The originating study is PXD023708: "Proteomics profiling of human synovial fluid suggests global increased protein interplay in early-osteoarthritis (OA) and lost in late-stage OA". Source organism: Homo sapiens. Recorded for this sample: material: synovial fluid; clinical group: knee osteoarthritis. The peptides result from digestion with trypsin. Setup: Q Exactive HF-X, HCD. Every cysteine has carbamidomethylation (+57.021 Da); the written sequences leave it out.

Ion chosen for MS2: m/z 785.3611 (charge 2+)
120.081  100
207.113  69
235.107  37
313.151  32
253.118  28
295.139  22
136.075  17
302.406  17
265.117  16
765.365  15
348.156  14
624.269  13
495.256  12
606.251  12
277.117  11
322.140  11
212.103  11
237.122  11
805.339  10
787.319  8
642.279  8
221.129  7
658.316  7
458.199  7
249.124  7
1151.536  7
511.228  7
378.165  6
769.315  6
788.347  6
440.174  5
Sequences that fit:
* YTTFEYPNTISFS | 0.85
PTMs: none
Chemical formula: C74H100N14O24
Error: +2.6 ppm
Explained intensity: 71%
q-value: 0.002
From protein: Beta-2-glycoprotein 1 (APOH, P02749)
Position in protein: 97-109
Identified fragments:
120.081  100 imm F
207.113  69 unknown
235.107  37 y2-H2O
313.151  32 int PNT
253.118  28 y2
295.139  22 int PNT-H2O
136.075  17 imm Y
302.406  17 unknown
265.117  16 b2
765.365  15 y7
348.156  14 b3-H2O
624.269  13 b5-H2O
495.256  12 unknown
606.251  12 unknown
277.117  11 int FE
322.140  11 y3-H2O
212.103  11 int PN
237.122  11 a2
805.339  10 b6
787.319  8 b6-H2O
642.279  8 b5
221.129  7 int TF-CO
658.316  7 unknown
458.199  7 unknown
249.124  7 int TF
1151.536  7 unknown
511.228  7 unknown
378.165  6 int TFE
769.315  6 unknown
788.347  6 unknown
440.174  5 unknown